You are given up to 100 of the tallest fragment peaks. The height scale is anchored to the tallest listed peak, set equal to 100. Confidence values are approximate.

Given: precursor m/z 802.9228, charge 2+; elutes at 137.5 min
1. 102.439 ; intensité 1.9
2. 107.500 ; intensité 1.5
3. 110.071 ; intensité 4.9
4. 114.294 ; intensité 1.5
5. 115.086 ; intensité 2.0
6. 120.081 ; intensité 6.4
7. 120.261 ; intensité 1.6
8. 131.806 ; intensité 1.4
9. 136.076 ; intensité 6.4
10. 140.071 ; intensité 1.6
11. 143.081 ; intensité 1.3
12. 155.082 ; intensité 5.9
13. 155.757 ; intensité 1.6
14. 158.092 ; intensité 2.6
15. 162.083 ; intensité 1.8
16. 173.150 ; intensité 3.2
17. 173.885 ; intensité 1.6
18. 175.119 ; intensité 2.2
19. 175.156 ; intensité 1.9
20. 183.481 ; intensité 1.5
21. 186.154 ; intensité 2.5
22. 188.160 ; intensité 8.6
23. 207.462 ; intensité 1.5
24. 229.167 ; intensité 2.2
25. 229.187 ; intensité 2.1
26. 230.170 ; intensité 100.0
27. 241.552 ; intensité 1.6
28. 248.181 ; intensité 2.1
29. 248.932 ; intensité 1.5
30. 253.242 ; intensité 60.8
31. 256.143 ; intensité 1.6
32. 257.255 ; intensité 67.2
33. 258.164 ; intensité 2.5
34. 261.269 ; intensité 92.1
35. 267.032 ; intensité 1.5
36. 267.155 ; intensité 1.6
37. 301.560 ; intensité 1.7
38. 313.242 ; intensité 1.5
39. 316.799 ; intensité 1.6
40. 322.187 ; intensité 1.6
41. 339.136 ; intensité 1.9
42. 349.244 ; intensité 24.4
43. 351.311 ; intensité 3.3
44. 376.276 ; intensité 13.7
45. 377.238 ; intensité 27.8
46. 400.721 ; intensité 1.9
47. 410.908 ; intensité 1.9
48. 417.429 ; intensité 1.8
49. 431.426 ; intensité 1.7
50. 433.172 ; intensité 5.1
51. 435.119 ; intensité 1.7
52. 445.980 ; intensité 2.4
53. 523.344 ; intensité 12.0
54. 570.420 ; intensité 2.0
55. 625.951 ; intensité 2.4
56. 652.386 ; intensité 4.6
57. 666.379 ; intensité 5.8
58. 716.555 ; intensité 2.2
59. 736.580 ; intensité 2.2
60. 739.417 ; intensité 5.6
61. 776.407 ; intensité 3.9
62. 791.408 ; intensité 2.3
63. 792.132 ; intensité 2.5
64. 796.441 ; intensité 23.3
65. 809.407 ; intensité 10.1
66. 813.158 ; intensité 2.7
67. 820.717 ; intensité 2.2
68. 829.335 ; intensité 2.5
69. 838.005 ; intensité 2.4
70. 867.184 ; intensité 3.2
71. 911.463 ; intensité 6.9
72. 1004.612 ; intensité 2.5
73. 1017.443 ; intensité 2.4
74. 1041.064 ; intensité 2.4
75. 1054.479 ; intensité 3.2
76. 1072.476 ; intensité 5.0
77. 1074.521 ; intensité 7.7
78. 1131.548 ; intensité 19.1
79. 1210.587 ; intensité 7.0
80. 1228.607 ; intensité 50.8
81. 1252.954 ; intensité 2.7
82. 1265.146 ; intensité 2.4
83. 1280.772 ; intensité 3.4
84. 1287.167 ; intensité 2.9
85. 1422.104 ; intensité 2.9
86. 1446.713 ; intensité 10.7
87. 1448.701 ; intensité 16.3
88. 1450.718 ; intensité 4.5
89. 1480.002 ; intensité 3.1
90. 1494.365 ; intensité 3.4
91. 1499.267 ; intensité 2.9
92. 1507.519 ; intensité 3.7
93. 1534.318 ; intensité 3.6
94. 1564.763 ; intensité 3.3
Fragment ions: y1 +K[TMT6plex] = 376.276; y2 +F = 523.344; y3 +E = 652.386; y4 +S = 739.417; y5 +G = 796.441; y6 +D = 911.463; y7 +Y = 1074.521; y8 +G = 1131.548; y9 +P = 1228.607; b1 +[TMT6plex]-F = 377.238; b5 = 809.407; y9-H2O = 1210.587; a1 = 349.244; internal-PGYD = 433.172; F immonium = 120.081; Y immonium = 136.076; cleaved tag = 230.170
Proposed sequence: [TMT6plex]-FPGYDGSEFK[TMT6plex]
P(correct): 0.99
Also possible: n/a
PTMs: a TMT 6/10/11-plex tag on the N-terminus and a TMT 6/10/11-plex tag on K10 | Calculated mass: 1603.8288 Da | Mass error: +1.4 ppm | Protein match: Large ribosomal subunit protein uL18 (MGAL_10B016514, A0A8B6GGN9) | Taxon: Mytilus galloprovincialis | Stretches of unproven order: none

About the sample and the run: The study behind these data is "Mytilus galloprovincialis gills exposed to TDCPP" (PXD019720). Biological source: Mytilus galloprovincialis. Sample conditions: run type: fraction series; material: gills; mixed conditions: control, solvent control (acetone) and TDCPP 10 µg/L at 7 and 28 days; extract: high pH reversed-phase peptide fraction; fraction: fraction 7. enzyme=trypsin. The instrument in this experiment was LTQ Orbitrap Elite.